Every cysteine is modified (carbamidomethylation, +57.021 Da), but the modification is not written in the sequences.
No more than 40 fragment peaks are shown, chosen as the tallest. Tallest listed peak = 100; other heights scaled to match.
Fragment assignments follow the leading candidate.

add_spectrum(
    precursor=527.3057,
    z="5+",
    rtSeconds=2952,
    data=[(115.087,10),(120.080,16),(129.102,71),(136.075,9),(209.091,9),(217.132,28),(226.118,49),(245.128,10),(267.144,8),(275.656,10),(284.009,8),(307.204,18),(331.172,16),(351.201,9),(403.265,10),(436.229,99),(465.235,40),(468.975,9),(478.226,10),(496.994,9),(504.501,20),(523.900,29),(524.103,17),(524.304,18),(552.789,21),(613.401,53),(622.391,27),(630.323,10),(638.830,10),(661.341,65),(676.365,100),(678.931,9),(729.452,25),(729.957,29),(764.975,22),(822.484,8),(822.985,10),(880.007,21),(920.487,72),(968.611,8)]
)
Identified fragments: y3 at 403.265, y5 at 613.401, y5++ at 307.204, y8 at 968.611, y10++ at 622.391, y11++ at 678.931, y12++ at 729.452, y13++ at 764.975, y14++ at 822.484, b4 at 478.226, b10++ at 552.789, b12++ at 638.830, y1-H2O at 129.102, b2-H2O at 226.118, prec-NH3^5 at 523.900, imm. F at 120.080, imm. Y at 136.075, prec-NH3^5 isotope at 524.103, prec-NH3^5 2nd isotope at 524.304, y12++ isotope at 729.957, y14++ isotope at 822.985
Call: DKAYKAVVNDATIFKLELPLKQK, strong, 90%
Modifications: none | Formula: C122H202N30O34 | Theoretical neutral mass: 2631.5000 Da | Precursor error: -3.0 ppm | Intensity explained: 46% | Backbone bonds with an ion: 9 of 22 | Protein's organism: Homo sapiens | Neutral mass: 2631.492 Da

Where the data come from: Source organism: Homo sapiens. Proteolysis was carried out with trypsin. Fragmentation | HCD.